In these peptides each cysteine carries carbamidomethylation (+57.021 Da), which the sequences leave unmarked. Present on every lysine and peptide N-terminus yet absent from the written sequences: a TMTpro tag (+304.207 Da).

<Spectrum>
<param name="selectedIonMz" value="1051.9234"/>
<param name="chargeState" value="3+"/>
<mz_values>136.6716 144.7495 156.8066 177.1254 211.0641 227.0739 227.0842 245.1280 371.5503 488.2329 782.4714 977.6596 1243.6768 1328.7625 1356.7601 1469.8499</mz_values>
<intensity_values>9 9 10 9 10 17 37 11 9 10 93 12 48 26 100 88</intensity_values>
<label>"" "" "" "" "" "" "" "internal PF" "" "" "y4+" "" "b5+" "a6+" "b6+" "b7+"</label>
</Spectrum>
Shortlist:
1) DKDEFLIPFIDTLTDPSFK	0.60
Neutral mass: 3152.748 Da

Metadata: For digestion, trypsin was used. MS/MS acquired on Orbitrap Exploris 480. Note that fragments of known charge are reported as if singly charged.